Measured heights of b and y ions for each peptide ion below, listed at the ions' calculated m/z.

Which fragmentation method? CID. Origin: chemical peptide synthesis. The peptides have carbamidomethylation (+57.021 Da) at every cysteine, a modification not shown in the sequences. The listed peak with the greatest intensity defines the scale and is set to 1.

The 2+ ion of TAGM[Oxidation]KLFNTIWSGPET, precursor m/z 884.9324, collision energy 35
346.161 0.140 <y(3)>
377.149 0.020 <b(4)>
403.182 0.140 <y(4)>
490.214 0.210 <y(5)>
490.747 0.040 <b(9)(2+)>
505.244 0.040 <b(5)>
618.328 0.140 <b(6)>
640.329 0.030 <b(11)(2+)>
676.294 0.940 <y(6)>
683.845 0.020 <b(12)(2+)>
712.356 0.030 <b(13)(2+)>
760.882 0.060 <b(14)(2+)>
765.396 0.320 <b(7)>
770.379 0.020 <y(13)(2+)>
789.378 0.250 <y(7)>
798.890 0.140 <y(14)(2+)>
825.403 0.370 <b(15)(2+)>
834.409 0.140 <y(15)(2+)>
890.425 0.020 <y(8)>
980.487 0.160 <b(9)>
1004.468 0.160 <y(9)>
1093.571 1.000 <b(10)>
1151.537 0.110 <y(10)>
1264.621 0.040 <y(11)>
1279.650 0.590 <b(11)>
1366.682 0.310 <b(12)>
1392.716 0.030 <y(12)>
1423.704 0.190 <b(13)>

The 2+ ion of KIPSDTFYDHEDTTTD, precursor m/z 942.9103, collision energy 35
437.188 0.020 <y(4)>
541.298 0.080 <b(5)>
548.707 0.040 <y(9)(2+)>
552.215 0.020 <y(5)>
642.346 0.020 <b(6)>
667.307 0.020 <b(11)(2+)>
681.257 0.040 <y(6)>
724.820 0.100 <b(12)(2+)>
773.794 0.080 <y(13)(2+)>
775.344 0.080 <b(13)(2+)>
789.414 0.050 <b(7)>
818.316 0.170 <y(7)>
822.321 1.000 <y(14)(2+)>
825.868 0.200 <b(14)(2+)>
876.392 0.230 <b(15)(2+)>
878.863 0.210 <y(15)(2+)>
933.343 0.140 <y(8)>
952.477 0.030 <b(8)>
1067.504 0.140 <b(9)>
1096.406 0.120 <y(9)>
1204.563 0.080 <b(10)>
1243.475 0.060 <y(10)>
1333.606 0.070 <b(11)>
1344.523 0.190 <y(11)>
1448.633 0.080 <b(12)>
1459.550 0.030 <y(12)>
1546.582 0.030 <y(13)>
1549.681 0.010 <b(13)>
1643.634 0.420 <y(14)>
1756.718 0.010 <y(15)>

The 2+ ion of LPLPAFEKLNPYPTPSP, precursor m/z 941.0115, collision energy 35
300.155 0.130 <y(3)>
324.228 0.120 <b(3)>
401.203 0.010 <y(4)>
492.318 0.040 <b(5)>
498.256 0.250 <y(5)>
639.386 0.040 <b(6)>
661.319 0.120 <y(6)>
695.356 0.070 <y(12)(2+)>
740.914 0.060 <b(13)(2+)>
758.372 0.320 <y(7)>
768.429 0.100 <b(7)>
779.401 1.000 <y(14)(2+)>
791.437 0.120 <b(14)(2+)>
835.943 0.410 <y(15)(2+)>
839.964 0.030 <b(15)(2+)>
872.415 0.150 <y(8)>
883.480 0.920 <b(16)(2+)>
884.469 0.450 <y(16)(2+)>
896.524 0.160 <b(8)>
985.499 0.050 <y(9)>
1009.608 0.070 <b(9)>
1113.594 0.100 <y(10)>
1123.651 0.430 <b(10)>
1220.704 0.020 <b(11)>
1242.636 0.120 <y(11)>
1383.767 0.450 <b(12)>
1389.705 0.070 <y(12)>
1460.742 0.050 <y(13)>
1557.795 0.350 <y(14)>
1581.868 0.170 <b(14)>
1670.879 0.050 <y(15)>

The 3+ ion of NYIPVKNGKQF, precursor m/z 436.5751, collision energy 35
166.086 0.060 <y(1)>
278.114 0.160 <b(2)>
294.145 0.020 <y(2)>
358.211 0.020 <b(6)(2+)>
361.203 0.020 <y(6)(2+)>
391.198 0.170 <b(3)>
415.232 0.220 <b(7)(2+)>
422.240 0.060 <y(3)>
459.264 0.880 <y(8)(2+)>
507.790 0.030 <b(9)(2+)>
515.806 1.000 <y(9)(2+)>
571.819 0.070 <b(10)(2+)>
593.304 0.020 <y(5)>
597.338 0.160 <y(10)(2+)>

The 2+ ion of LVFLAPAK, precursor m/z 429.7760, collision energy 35
213.160 0.360 <b(2)>
315.203 0.050 <y(3)>
323.700 0.070 <y(6)(2+)>
360.228 0.050 <b(3)>
373.234 0.010 <y(7)(2+)>
386.240 0.090 <y(4)>
473.312 0.040 <b(4)>
499.324 0.080 <y(5)>
544.349 0.020 <b(5)>
646.392 1.000 <y(6)>
745.461 0.030 <y(7)>

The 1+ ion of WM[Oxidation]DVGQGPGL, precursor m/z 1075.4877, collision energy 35
334.122 0.050 <b(2)>
343.198 0.140 <y(4)>
449.149 0.110 <b(3)>
471.256 0.200 <y(5)>
528.278 0.710 <y(6)>
548.217 0.180 <b(4)>
605.239 0.140 <b(5)>
627.346 0.210 <y(7)>
733.297 1.000 <b(6)>
742.373 0.320 <y(8)>
790.319 0.770 <b(7)>
887.372 0.050 <b(8)>
889.408 0.050 <y(9)>
944.393 0.210 <b(9)>

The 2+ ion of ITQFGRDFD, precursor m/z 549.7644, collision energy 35
215.139 0.165 <b(2)>
276.624 0.013 <y(4)(2+)>
281.113 0.063 <y(2)>
343.198 0.266 <b(3)>
378.669 0.025 <y(6)(2+)>
396.140 0.025 <y(3)>
409.711 0.038 <b(7)(2+)>
442.698 0.620 <y(7)(2+)>
483.246 0.570 <b(8)(2+)>
490.266 0.190 <b(4)>
493.222 0.228 <y(8)(2+)>
552.241 0.013 <y(4)>
609.263 0.481 <y(5)>
703.389 0.114 <b(6)>
756.331 1.000 <y(6)>
818.416 0.114 <b(7)>
884.390 0.620 <y(7)>
965.484 0.051 <b(8)>
985.437 0.165 <y(8)>

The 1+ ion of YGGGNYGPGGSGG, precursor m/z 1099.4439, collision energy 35
431.188 0.580 <y(6)>
449.178 0.010 <b(5)>
488.210 1.000 <y(7)>
612.241 0.050 <b(6)>
651.273 0.600 <y(8)>
669.263 0.060 <b(7)>
765.316 0.110 <y(9)>
766.315 0.020 <b(8)>
822.338 0.070 <y(10)>
823.337 0.110 <b(9)>
879.359 0.280 <y(11)>
880.358 0.120 <b(10)>
936.381 0.100 <y(12)>
967.390 0.270 <b(11)>
1024.412 0.210 <b(12)>

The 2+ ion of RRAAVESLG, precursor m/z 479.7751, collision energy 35
189.123 0.060 <y(2)>
228.146 0.040 <b(4)(2+)>
276.155 0.020 <y(3)>
277.680 0.100 <b(5)(2+)>
313.210 0.050 <b(2)>
342.201 1.000 <b(6)(2+)>
384.247 0.020 <b(3)>
385.717 0.500 <b(7)(2+)>
401.725 0.030 <y(8)(2+)>
405.198 0.010 <y(4)>
442.259 0.340 <b(8)(2+)>
455.284 0.040 <b(4)>
554.352 0.020 <b(5)>
683.395 0.030 <b(6)>
770.427 0.020 <b(7)>
802.442 0.030 <y(8)>

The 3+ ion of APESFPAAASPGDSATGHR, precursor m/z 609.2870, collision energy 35
271.146 0.020 <y(5)(2+)>
298.140 0.040 <b(3)>
312.178 0.010 <y(2)>
314.662 0.060 <y(6)(2+)>
369.199 0.050 <y(3)>
372.175 0.020 <y(7)(2+)>
385.172 0.060 <b(4)>
400.686 0.020 <y(8)(2+)>
449.212 0.590 <y(9)(2+)>
470.247 0.110 <y(4)>
492.728 0.220 <y(10)(2+)>
528.247 0.090 <y(11)(2+)>
532.240 0.220 <b(5)>
541.284 0.070 <y(5)>
563.765 0.170 <y(12)(2+)>
599.284 0.030 <y(13)(2+)>
628.316 0.090 <y(6)>
629.293 0.050 <b(6)>
647.810 1.000 <y(14)(2+)>
700.330 0.070 <b(7)>
721.345 0.330 <y(15)(2+)>
743.343 0.040 <y(7)>
764.861 0.390 <y(16)(2+)>
771.367 0.090 <b(8)>
800.365 0.090 <y(8)>
826.371 0.040 <b(18)(2+)>
829.382 0.420 <y(17)(2+)>
842.404 0.130 <b(9)>
877.908 0.030 <y(18)(2+)>
897.417 0.350 <y(9)>
929.436 0.120 <b(10)>
984.449 0.070 <y(10)>
1055.486 0.020 <y(11)>
1198.537 0.020 <b(13)>

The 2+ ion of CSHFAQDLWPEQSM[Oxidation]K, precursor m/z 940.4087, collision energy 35
381.180 0.040 <y(3)>
385.129 0.030 <b(3)>
509.239 0.050 <y(4)>
532.197 0.070 <b(4)>
575.266 0.010 <y(9)(2+)>
603.234 0.060 <b(5)>
638.281 0.020 <y(5)>
686.293 0.010 <b(11)(2+)>
731.293 0.090 <b(6)>
735.334 0.990 <y(6)>
750.322 0.020 <b(12)(2+)>
816.877 0.370 <y(13)(2+)>
846.320 0.200 <b(7)>
860.393 0.020 <y(14)(2+)>
867.356 0.040 <b(14)(2+)>
921.413 0.310 <y(7)>
959.404 0.260 <b(8)>
1034.498 0.210 <y(8)>
1145.483 1.000 <b(9)>
1149.525 0.120 <y(9)>
1242.536 0.020 <b(10)>
1277.583 0.090 <y(10)>
1348.620 0.210 <y(11)>
1371.579 0.060 <b(11)>
1495.689 0.120 <y(12)>
1499.637 0.060 <b(12)>
1586.669 0.020 <b(13)>

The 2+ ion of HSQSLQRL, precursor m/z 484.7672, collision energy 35
225.098 0.688 <b(2)>
288.203 0.125 <y(2)>
353.157 0.062 <b(3)>
416.262 0.125 <y(3)>
419.220 0.875 <b(7)(2+)>
529.346 0.125 <y(4)>
616.378 0.438 <y(5)>
681.331 0.062 <b(6)>
744.436 1.000 <y(6)>
831.468 1.000 <y(7)>

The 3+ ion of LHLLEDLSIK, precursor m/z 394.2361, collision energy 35
130.602 0.090 <y(2)(2+)>
147.113 0.060 <y(1)>
174.118 0.010 <y(3)(2+)>
230.660 0.160 <y(4)(2+)>
239.163 0.050 <b(4)(2+)>
251.150 0.060 <b(2)>
260.197 0.120 <y(2)>
288.174 0.260 <y(5)(2+)>
303.684 0.890 <b(5)(2+)>
347.229 1.000 <y(3)>
352.695 0.140 <y(6)(2+)>
361.198 0.470 <b(6)(2+)>
364.234 0.110 <b(3)>
409.237 0.160 <y(7)(2+)>
417.740 0.810 <b(7)(2+)>
460.313 0.290 <y(4)>
461.256 0.190 <b(8)(2+)>
477.318 0.380 <b(4)>
517.798 0.020 <b(9)(2+)>
534.308 0.130 <y(9)(2+)>
575.340 0.790 <y(5)>
606.361 0.270 <b(5)>
704.383 0.090 <y(6)>
721.388 0.310 <b(6)>
834.472 0.010 <b(7)>

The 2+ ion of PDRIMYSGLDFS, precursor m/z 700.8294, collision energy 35
253.118 0.061 <y(2)>
368.145 0.020 <y(3)>
369.188 0.040 <b(3)>
388.692 0.010 <b(6)(2+)>
432.208 0.010 <b(7)(2+)>
460.718 0.020 <b(8)(2+)>
481.229 0.020 <y(4)>
482.272 0.051 <b(4)>
517.260 0.051 <b(9)(2+)>
538.251 0.030 <y(5)>
574.774 1.000 <b(10)(2+)>
613.313 0.242 <b(5)>
625.283 0.121 <y(6)>
648.308 0.485 <b(11)(2+)>
776.376 0.252 <b(6)>
788.346 0.101 <y(7)>
863.408 0.131 <b(7)>
919.387 0.030 <y(8)>
920.429 0.091 <b(8)>
1032.471 0.020 <y(9)>
1033.514 0.263 <b(9)>
1148.541 0.333 <b(10)>
1188.572 0.010 <y(10)>